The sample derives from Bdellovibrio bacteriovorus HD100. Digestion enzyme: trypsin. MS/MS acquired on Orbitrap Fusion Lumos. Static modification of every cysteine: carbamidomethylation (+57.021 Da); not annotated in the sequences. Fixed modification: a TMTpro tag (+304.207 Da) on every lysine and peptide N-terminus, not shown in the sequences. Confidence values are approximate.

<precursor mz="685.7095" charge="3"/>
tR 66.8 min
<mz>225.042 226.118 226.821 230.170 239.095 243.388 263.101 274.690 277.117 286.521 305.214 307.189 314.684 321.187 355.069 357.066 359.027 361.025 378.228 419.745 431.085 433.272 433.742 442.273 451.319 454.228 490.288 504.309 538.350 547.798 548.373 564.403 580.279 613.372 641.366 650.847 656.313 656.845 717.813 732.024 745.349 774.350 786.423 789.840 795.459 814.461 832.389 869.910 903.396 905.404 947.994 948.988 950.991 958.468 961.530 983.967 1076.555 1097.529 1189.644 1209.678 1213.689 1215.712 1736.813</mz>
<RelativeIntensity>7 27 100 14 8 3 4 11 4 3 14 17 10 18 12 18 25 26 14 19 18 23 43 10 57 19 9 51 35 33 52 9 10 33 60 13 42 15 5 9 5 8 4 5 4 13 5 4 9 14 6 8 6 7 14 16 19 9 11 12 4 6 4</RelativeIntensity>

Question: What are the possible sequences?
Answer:
1) QAHPQIDFEFSK (0.99)

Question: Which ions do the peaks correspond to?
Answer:
ion	m/z
y1	451.319
y2	538.350
y4	814.461
y5	961.530
y6	1076.555
y7	1189.644
b1	433.272
b2	504.309
b3	641.366
b3++	321.187
b5++	433.742
b6++	490.288
b7++	547.798
a3	613.372
int(PQID)	454.228
whole tag	305.214